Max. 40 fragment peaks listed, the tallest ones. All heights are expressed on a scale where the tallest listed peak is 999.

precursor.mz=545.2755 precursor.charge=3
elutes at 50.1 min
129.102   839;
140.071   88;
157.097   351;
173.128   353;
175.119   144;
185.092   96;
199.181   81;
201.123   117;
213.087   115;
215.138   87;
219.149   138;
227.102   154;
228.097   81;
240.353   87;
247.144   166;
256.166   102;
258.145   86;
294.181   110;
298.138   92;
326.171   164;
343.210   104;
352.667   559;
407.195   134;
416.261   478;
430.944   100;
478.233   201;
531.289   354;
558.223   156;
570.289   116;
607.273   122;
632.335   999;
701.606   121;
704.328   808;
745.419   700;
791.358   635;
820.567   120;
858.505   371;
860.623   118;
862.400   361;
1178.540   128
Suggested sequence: GVVSLSGTAASPEAMEK (confidence 99%)
Modifications: none | Formula: C68H116N18O26S | Explained intensity: 52% | Bond coverage: 9 of 16 | Source protein: Potassium binding protein Kbp (THSYN_22290, A0A2K8UCZ6) | Organism: Candidatus Thiodictyon | Precursor neutral mass: 1632.805 Da | Order not fixed by the main ion series: G1-V2, S4-L5, S6-A9, M15-K17
Matched peaks: 407.195 = y(3), 478.233 = y(4), 607.273 = y(5), 704.328 = y(6), 352.667 = y(6)++, 791.358 = y(7), 862.400 = y(8), 1178.540 = y(12), 157.097 = b(2), 256.166 = b(3), 258.145 = y(2)-H2O, 129.102 = a(2), 173.128 = SL-CO internal, 185.092 = SP internal, 201.123 = SL internal, 227.102 = PE internal, 298.138 = PEA internal, 558.223 = PEAME internal
Probable co-eluting peptide: ETLLTDVAAR/2 at m/z 544.80, with 175.119 = y(1), 416.261 = y(4), 531.289 = y(5), 632.335 = y(6), 745.419 = y(7), 858.505 = y(8)

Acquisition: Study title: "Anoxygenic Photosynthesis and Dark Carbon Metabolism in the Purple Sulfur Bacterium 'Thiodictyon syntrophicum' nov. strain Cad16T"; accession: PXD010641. The analysed material came from Candidatus Thiodictyon syntrophicum str. Cad16. Recorded for this sample: strain: Cad16T; genome: GCA_002813775.1; material: cells from in situ dialysis bag culture; medium: autotrophic Pfennig's medium II; setting: Lake Cadagno chemocline, in situ. Protease used: trypsin. Fragment spectra were generated by HCD and measured on Q Exactive.